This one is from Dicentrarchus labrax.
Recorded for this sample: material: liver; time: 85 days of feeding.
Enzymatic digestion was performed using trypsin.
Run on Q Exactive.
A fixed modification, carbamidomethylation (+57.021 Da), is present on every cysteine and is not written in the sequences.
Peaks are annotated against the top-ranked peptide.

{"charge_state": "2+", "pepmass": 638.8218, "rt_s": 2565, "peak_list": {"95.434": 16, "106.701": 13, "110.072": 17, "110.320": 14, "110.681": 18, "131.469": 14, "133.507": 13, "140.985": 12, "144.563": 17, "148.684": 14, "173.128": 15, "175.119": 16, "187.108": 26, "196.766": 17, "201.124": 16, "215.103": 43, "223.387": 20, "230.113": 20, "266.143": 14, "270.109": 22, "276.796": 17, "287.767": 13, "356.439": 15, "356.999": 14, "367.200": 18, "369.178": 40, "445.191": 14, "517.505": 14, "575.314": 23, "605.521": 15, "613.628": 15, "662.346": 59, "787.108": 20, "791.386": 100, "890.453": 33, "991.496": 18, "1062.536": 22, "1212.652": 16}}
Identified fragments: 175.119 y1; 575.314 y5; 662.346 y6; 791.386 y7; 890.453 y8; 991.496 y9; 1062.536 y10; 215.103 b2; 369.178 b4-18; 187.108 a2; 173.128 int TV-28; 201.124 int TV; 445.191 int VESE
Putative peptide: VDATVESEVATR (prob. 99%)
Modified residues: none
Precursor mass error: -1.3 ppm
Backbone bonds with an ion: 7 of 11
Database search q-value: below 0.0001
Order taken from the database: V1-D2, E8-T11